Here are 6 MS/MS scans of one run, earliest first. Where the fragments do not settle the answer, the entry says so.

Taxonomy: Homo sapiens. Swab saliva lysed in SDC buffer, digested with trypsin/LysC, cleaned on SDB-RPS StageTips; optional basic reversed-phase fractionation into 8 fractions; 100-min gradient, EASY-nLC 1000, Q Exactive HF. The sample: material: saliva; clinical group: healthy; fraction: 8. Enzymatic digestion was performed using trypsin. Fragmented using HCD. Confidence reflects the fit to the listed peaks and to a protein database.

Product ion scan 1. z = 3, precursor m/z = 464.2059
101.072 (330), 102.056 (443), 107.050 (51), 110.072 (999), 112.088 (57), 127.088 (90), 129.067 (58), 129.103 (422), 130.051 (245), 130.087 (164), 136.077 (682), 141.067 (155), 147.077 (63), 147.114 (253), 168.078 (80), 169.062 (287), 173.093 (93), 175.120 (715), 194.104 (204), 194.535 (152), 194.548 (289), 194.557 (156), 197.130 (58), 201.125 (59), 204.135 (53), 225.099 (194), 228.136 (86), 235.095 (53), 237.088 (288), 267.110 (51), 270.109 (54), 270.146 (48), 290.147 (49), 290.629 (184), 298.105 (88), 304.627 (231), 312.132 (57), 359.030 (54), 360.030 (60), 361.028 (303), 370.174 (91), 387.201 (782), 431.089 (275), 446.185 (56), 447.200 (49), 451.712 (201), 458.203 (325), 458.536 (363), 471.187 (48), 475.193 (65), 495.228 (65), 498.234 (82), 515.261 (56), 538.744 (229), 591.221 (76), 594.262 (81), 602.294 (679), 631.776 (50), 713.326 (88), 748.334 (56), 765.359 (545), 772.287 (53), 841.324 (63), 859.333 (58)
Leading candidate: QGQ[Deamidated]SSHYSQPDR, probability 98%
PTMs: deamidation on Q3; Bond coverage: 10 of 11; Protein: Repetin (RPTN, Q6XPR3); Organism: Homo sapiens
Explained peaks:
175.120	y1 +R
290.147	y2 +D
387.201	y3 +P
194.104	y3^2
515.261	y4 +Q
602.294	y5 +S
765.359	y6 +Y
451.712	y7^2 +H
495.228	y8^2 +S
538.744	y9^2 +S
631.776	y11^2 +GQ[Deamidated]
370.174	y3-17
498.234	y4-17
748.334	y6-17
594.262	y10-18^2
168.078	b2-18
169.062	b2-17
298.105	b3-17
471.187	b5-18
304.627	b6-18^2
772.287	b7-17
859.333	b8-17
101.072	a1
458.203	precursor-18^3
225.099	internal-SH
312.132	internal-SSH
475.193	internal-SSHY
110.072	immonium H
112.088	immonium R-17
136.077	immonium Y
458.536	precursor-18^3 iso1

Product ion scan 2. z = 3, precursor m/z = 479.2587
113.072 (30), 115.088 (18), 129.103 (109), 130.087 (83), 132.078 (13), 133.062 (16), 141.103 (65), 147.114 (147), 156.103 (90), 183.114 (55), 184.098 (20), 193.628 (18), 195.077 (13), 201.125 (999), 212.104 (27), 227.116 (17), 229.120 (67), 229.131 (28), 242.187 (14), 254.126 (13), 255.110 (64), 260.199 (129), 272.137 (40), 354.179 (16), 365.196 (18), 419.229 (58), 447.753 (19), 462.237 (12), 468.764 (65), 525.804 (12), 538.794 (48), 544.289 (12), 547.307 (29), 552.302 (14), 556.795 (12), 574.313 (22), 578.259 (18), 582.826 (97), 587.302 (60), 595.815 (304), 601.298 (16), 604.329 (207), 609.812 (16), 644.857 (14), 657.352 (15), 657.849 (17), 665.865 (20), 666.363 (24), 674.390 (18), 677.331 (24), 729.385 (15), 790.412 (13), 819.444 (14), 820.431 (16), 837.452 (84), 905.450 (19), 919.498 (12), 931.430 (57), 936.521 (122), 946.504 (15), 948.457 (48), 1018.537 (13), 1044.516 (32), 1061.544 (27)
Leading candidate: DINR[Deamidated]VYREELK, probability 95%
PTMs: citrullination on R4; Bond coverage: 7 of 10; Protein: Annexin A1 (ANXA1, P04083); Organism: Homo sapiens
Explained peaks:
147.114	y1 +K
260.199	y2 +L
674.390	y5 +REE
837.452	y6 +Y
419.229	y6^2
936.521	y7 +V
468.764	y7^2
547.307	y8^2 +R[Deamidated]
604.329	y9^2 +N
229.120	b2 +DI
129.103	y1-18
130.087	y1-17
242.187	y2-18
819.444	y6-18
820.431	y6-17
919.498	y7-17
538.794	y8-17^2
595.815	y9-17^2
201.125	a2
272.137	internal-NR[Deamidated]
578.259	internal-YREE

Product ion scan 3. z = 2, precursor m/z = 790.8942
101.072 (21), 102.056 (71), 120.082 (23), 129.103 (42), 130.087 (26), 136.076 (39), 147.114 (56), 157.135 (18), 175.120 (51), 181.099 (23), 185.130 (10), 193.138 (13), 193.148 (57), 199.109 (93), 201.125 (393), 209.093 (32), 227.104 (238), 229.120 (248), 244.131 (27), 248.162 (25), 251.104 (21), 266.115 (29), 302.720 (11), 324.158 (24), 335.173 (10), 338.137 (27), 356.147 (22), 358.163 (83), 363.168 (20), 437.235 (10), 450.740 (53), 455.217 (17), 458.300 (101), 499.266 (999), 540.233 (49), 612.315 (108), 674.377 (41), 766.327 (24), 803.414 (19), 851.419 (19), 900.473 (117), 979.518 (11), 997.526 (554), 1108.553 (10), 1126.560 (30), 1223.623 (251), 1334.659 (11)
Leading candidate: DIEPEPPESEPLTK, probability 99%
PTMs: none; Bond coverage: 10 of 13; Protein: Transmembrane protein 79 (TMEM79, Q9BSE2); Organism: Homo sapiens
Explained peaks:
147.114	y1 +K
248.162	y2 +T
458.300	y4 +PL
674.377	y6 +SE
803.414	y7 +E
900.473	y8 +P
450.740	y8^2
997.526	y9 +P
499.266	y9^2
1126.560	y10 +E
1223.623	y11 +P
612.315	y11^2
229.120	b2 +DI
358.163	b3 +E
455.217	b4 +P
129.103	y1-18
130.087	y1-17
979.518	y9-18
1108.553	y10-18
1334.659	y12-18
201.125	a2
199.109	internal-EP-28
209.093	internal-EP-18
227.104	internal-EP
324.158	internal-PEP
338.137	internal-EPE-18
356.147	internal-EPE
540.233	internal-PPESE
102.056	immonium E

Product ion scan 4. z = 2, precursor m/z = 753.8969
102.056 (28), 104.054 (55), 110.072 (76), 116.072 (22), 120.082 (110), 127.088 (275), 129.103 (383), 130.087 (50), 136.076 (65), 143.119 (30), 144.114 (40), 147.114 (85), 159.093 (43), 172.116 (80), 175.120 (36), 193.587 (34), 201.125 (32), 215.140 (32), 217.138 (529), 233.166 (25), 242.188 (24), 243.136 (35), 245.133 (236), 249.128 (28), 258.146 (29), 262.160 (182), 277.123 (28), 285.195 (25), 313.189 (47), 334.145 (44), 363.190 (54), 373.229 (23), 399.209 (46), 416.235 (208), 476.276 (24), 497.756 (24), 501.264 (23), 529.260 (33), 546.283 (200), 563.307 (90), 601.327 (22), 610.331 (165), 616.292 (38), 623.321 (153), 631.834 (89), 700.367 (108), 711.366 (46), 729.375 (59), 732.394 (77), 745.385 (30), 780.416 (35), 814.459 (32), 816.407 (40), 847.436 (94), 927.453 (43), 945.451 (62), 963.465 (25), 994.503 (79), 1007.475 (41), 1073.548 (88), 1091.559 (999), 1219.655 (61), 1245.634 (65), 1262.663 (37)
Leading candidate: [Carbamyl]-MIKPFFHSLSEK, probability 85%; alternatively MIK[Carbamyl]PFFHSLSEK, probability 15%
PTMs: carbamylation on the N-terminus; Bond coverage: 9 of 11; Protein: Thioredoxin (TXN, P10599); Organism: Homo sapiens
Explained peaks under the best match:
147.114	y1 +K
363.190	y3 +SE
476.276	y4 +L
563.307	y5 +S
700.367	y6 +H
847.436	y7 +F
994.503	y8 +F
497.756	y8^2
1091.559	y9 +P
546.283	y9^2
1219.655	y10 +K
610.331	y10^2
416.235	b3 +[Carbamyl]-MIK
129.103	y1-18
130.087	y1-17
258.146	y2-18
1073.548	y9-18
601.327	y10-18^2
399.209	b3-17
927.453	b7-17
745.385	precursor-17^2
201.125	internal-SL
242.188	internal-IK
529.260	internal-PFFH
616.292	internal-PFFHS
729.375	internal-PFFHSL
102.056	immonium E
104.054	immonium M
110.072	immonium H
120.082	immonium F

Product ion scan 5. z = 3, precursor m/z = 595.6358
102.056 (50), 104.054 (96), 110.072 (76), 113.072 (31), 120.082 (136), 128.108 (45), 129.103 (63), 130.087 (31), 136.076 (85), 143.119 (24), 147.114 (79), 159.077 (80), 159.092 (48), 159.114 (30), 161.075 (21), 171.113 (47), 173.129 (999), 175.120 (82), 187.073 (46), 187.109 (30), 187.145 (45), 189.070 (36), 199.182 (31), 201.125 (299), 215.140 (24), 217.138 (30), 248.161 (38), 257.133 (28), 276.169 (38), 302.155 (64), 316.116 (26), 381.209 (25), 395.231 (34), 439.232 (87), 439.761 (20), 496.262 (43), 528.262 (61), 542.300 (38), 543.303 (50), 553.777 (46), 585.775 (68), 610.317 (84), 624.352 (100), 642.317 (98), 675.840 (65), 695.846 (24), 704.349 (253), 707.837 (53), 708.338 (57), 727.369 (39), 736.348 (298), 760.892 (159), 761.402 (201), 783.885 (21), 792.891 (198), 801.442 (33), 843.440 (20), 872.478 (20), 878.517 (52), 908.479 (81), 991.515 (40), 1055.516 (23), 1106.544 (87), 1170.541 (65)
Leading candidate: SIIGMIDM[Oxidation]FHKYTGR, probability 99%
PTMs: oxidation on M8; Bond coverage: 10 of 14; Protein: Protein S100-A7A (S100A7A, Q86SG5); Organism: Homo sapiens
Explained peaks:
175.120	y1 +R
624.352	y5
761.402	y6 +H
381.209	y6^2
908.479	y7 +F
1055.516	y8 +M[Oxidation]
528.262	y8^2
1170.541	y9 +D
585.775	y9^2
642.317	y10^2 +I
707.837	y11^2 +M
736.348	y12^2 +G
792.891	y13^2 +I
201.125	b2 +SI
991.515	y8-64
496.262	y8-64^2
1106.544	y9-64
553.777	y9-64^2
610.317	y10-64^2
675.840	y11-64^2
704.349	y12-64^2
760.892	y13-64^2
783.885	y13-18^2
173.129	a2
143.119	internal-IG-28
159.077	internal-TG
161.075	internal-GM-28
171.113	internal-IG
189.070	internal-GM
302.155	internal-IGM
104.054	immonium M
110.072	immonium H
120.082	immonium F
136.076	immonium Y
708.338	y11^2 iso1

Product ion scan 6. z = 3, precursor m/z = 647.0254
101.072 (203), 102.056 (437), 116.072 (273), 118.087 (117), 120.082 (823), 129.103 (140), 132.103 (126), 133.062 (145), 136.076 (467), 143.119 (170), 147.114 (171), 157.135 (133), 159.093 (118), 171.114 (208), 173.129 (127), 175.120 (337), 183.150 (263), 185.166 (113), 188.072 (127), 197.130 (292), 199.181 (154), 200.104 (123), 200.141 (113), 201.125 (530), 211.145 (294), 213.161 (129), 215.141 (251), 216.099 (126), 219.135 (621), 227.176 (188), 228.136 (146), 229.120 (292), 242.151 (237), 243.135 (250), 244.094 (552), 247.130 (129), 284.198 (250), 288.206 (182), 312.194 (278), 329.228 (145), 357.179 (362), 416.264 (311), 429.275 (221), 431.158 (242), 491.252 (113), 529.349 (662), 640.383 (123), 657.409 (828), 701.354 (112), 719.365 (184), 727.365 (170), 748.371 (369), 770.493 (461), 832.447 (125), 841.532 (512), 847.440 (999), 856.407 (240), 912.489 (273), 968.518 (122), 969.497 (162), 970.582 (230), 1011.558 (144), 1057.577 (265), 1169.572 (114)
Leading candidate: N[Deamidated]QLLQEELEALQLQLR, probability 65%; alternatively NQ[Deamidated]LLQEELEALQLQLR, probability 30%
Protein: Periplakin (PPL, O60437); Organism: Homo sapiens
Explained peaks under the best match:
175.120	y1 +R
288.206	y2 +L
416.264	y3 +Q
529.349	y4 +L
657.409	y5 +Q
770.493	y6 +L
841.532	y7 +A
970.582	y8 +E
244.094	b2 +N[Deamidated]Q
357.179	b3 +L
727.365	b6 +LQE
856.407	b7 +E
969.497	b8 +L
1169.572	b10 +EA
640.383	y5-17
216.099	a2
101.072	immonium Q
102.056	immonium E